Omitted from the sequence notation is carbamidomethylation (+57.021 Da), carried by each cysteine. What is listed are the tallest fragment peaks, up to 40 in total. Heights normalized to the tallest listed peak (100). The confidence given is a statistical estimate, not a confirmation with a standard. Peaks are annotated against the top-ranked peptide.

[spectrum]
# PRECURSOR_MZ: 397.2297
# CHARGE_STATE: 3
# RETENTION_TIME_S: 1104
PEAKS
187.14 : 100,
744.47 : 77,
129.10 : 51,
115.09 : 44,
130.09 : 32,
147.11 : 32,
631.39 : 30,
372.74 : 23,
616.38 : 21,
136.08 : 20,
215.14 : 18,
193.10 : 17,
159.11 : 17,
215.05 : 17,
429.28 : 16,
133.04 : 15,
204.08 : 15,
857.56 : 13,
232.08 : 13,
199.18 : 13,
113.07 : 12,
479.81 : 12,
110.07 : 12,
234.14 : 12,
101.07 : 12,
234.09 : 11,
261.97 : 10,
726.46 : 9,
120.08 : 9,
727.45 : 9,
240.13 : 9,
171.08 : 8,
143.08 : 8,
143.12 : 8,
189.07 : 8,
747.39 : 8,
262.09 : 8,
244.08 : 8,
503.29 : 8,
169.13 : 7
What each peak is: 147.11 (y(1)); 234.14 (y(2)); 631.39 (y(6)); 744.47 (y(7)); 372.74 (y(7) 2+); 857.56 (y(8)); 429.28 (y(8) 2+); 479.81 (y(9) 2+); 232.08 (b(2)); 129.10 (y(1)-H2O); 130.09 (y(1)-NH3); 726.46 (y(7)-H2O); 727.45 (y(7)-NH3); 204.08 (a(2)); 133.04 (immonium C(cam))
Proposed sequence: ACTILLRGASK, probability 99%
Formula: C50H92N16O15S
Monoisotopic mass: 1188.6649 Da
Precursor error: +2.0 ppm
Bonds covered: 6 of 10
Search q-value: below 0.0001
Protein match: T-complex protein 1 subunit gamma (Cct3, P80318)
Position in protein: 371-381
Precursor neutral mass: 1188.667 Da
Stretches of unproven order: A1-C2, L6-A9

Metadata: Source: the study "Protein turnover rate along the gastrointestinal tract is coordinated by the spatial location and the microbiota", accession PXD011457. Sample organism: Mus musculus. Experimental condition: fraction: SAX fraction pH 3. Protease for the digest: trypsin. The spectra were recorded with HCD fragmentation.